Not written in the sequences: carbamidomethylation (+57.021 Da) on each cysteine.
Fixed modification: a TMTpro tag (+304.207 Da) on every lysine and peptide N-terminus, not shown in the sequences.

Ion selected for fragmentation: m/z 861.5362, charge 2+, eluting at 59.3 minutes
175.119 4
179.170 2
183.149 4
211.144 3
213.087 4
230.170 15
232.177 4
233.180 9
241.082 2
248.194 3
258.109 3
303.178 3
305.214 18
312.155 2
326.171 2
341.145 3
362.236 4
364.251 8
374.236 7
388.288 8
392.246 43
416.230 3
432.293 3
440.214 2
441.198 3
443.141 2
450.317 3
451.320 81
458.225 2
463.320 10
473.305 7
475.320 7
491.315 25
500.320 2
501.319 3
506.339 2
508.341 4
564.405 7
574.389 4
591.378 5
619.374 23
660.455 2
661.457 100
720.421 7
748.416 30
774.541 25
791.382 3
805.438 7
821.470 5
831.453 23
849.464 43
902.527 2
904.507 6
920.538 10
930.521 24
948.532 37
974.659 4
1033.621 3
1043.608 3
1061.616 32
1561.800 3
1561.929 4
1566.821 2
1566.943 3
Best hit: SVQETVLPIK
Match confidence: very strong
Modifications: only the fixed ones
Elemental formula: C66[13C]14H138N14[15N]4O22
Precursor error: -0.3 ppm
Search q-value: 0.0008
Protein match: Methyl-CpG-binding protein 2 (Mecp2, Q00566)
Residues: 295-304
Protein's organism: Rattus norvegicus
Measured neutral mass: 1721.058 Da
What each peak is: 661.457 -> y3, 451.320 -> y1, 392.246 -> b1, 849.464 -> b5, 948.532 -> b6, 1061.616 -> b7, 748.416 -> b4, 491.315 -> b2, 774.541 -> y4, 930.521 -> b6-H2O, 619.374 -> b3, 831.453 -> b5-H2O, 305.214 -> tag ion, 920.538 -> a6, 463.320 -> a2, 364.251 -> a1, 720.421 -> a4, 473.305 -> b2-H2O, 564.405 -> y2, 591.378 -> a3, 821.470 -> a5, 183.149 -> LP-CO internal, 974.659 -> y6, 1043.608 -> b7-H2O, 1033.621 -> a7, 258.109 -> QE internal, 211.144 -> LP internal, 458.225 -> VQET internal

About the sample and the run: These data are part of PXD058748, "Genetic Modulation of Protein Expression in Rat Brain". The sample analysed here came from Rattus norvegicus. Proteolysis: trypsin. Instrument: Orbitrap Fusion, HCD.